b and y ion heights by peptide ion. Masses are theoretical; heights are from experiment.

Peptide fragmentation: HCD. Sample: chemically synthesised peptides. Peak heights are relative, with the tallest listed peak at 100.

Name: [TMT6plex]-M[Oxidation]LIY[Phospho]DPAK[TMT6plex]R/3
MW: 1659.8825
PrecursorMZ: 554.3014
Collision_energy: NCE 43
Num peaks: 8
175.119 9 y1
266.692 1 y2^2
302.211 1 y3^2
350.737 100 y4^2
377.206 2 b1
490.290 1 b2
642.849 1 y8^2
700.467 2 y4

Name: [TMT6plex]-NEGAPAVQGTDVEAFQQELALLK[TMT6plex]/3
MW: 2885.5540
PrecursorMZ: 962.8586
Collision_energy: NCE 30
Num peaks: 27
344.213 3 b1
376.276 100 y1
473.256 6 b2
489.360 74 y2
530.277 6 b3
601.314 63 b4
602.444 46 y3
673.481 49 y4
698.367 4 b5
769.404 43 b6
786.565 35 y5
868.473 69 b7
915.608 25 y6
996.531 45 b8
1043.666 25 y7
1053.553 10 b9
1154.600 17 b10
1171.725 18 y8
1269.627 19 b11
1318.793 17 y9
1368.696 16 b12
1389.830 13 y10
1497.738 20 b13
1518.873 10 y11
1568.775 18 b14
1715.844 13 b15
1843.902 6 b16

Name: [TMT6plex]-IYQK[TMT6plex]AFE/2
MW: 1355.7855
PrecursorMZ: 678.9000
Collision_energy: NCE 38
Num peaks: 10
295.129 4 y2
343.254 100 b1
496.321 69 b4^2
506.318 44 b2
531.839 76 b5^2
605.373 63 b6^2
634.376 36 b3
723.424 38 y4
851.482 30 y5
1014.546 95 y6

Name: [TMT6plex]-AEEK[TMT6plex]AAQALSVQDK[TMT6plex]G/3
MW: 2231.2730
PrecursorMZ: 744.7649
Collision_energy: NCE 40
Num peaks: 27
301.207 17 b1
430.250 24 b2
433.297 100 y2
458.779 18 b4^2
494.297 34 b5^2
529.816 41 b6^2
548.324 26 y3
559.292 16 b3
593.845 94 b7^2
629.364 77 b8^2
676.383 31 y4
685.906 37 b9^2
729.422 25 b10^2
775.451 17 y5
778.956 6 b11^2
837.501 6 y12^2
862.483 40 y6
900.499 12 b13^2
975.567 15 y7
987.588 10 b5
1046.604 18 y8
1058.625 10 b6
1174.663 5 y9
1186.683 12 b7
1257.720 9 b8
1316.737 7 y11
1370.804 7 b9

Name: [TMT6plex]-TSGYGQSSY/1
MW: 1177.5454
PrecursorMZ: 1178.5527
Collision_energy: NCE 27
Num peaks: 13
331.218 27 b1
418.250 31 b2
475.271 22 b3
484.204 1 y4
541.225 2 y5
638.335 68 b4
695.356 38 b5
704.289 3 y6
761.310 3 y7
823.415 100 b6
848.342 13 y8
910.447 67 b7
997.479 62 b8

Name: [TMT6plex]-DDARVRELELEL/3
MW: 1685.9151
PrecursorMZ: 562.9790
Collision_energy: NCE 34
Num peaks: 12
132.102 11 y1
261.145 3 y2
344.185 4 b4^2
345.197 14 b1
460.224 94 b2
471.770 1 b6^2
536.291 3 b7^2
614.356 100 y10^2
657.354 10 b9^2
671.870 4 y11^2
713.896 4 b10^2
778.418 6 b11^2

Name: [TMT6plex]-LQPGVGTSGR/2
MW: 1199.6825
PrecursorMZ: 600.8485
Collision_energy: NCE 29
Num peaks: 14
175.119 15 y1
319.172 2 y3
343.254 52 b1
471.313 100 b2
477.242 12 y5
625.387 7 b4
633.331 8 y7
724.456 23 b5
730.384 98 y8
781.477 8 b6
858.443 50 y9
882.525 7 b7
969.557 8 b8
1026.578 11 b9

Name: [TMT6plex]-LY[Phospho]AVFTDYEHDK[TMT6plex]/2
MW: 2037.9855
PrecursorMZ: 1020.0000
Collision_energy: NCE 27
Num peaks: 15
343.254 18 b1
376.276 100 y1
491.303 24 y2
586.284 11 b2
628.362 35 y3
657.321 13 b3
756.389 28 b4
757.404 14 y4
903.458 28 b5
920.468 53 y5
1035.495 12 y6
1119.532 45 b7
1136.542 24 y7
1283.611 21 y8
1663.724 32 b11

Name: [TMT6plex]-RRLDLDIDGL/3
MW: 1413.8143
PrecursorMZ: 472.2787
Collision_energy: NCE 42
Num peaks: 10
132.102 40 y1
189.123 19 y2
271.690 7 b2^2
328.232 6 b3^2
385.745 67 b4^2
442.287 15 b5^2
499.801 100 b6^2
556.343 8 b7^2
613.856 12 b8^2
642.367 4 b9^2